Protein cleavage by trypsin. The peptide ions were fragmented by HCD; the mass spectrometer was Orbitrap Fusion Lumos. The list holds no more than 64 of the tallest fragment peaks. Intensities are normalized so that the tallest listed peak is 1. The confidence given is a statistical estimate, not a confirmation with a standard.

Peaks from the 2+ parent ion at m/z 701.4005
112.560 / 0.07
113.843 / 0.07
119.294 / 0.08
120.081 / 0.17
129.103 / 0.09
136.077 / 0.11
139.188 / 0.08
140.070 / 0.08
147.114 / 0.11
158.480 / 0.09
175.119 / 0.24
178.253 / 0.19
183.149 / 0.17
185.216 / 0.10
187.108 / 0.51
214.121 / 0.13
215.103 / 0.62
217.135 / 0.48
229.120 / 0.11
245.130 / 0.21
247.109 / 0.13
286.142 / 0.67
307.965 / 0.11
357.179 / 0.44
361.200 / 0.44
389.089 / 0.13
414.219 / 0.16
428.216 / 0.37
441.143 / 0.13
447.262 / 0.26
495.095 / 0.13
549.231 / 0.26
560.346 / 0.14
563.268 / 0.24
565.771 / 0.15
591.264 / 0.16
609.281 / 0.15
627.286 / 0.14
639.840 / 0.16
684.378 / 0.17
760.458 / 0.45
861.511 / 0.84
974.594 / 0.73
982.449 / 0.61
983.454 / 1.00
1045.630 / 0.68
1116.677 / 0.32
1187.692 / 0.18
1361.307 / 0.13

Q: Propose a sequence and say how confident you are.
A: DVAAALTSLIQATK (99%)

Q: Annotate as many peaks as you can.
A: 147.114 (y1+), 447.262 (y4+), 560.346 (y5+), 760.458 (y7+), 861.511 (y8+), 974.594 (y9+), 1045.630 (y10+), 1116.677 (y11+), 215.103 (b2+), 286.142 (b3+), 357.179 (b4+), 428.216 (b5+), 129.103 (y1-H2O+), 187.108 (a2+), 214.121 (AAA internal)

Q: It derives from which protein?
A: FERM domain-containing protein (tln-1, G5EGK1), residues 2097 to 2110.

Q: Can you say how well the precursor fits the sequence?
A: Theoretical m/z 701.4010; mass error -0.7 ppm.

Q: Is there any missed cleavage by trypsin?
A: None were missed.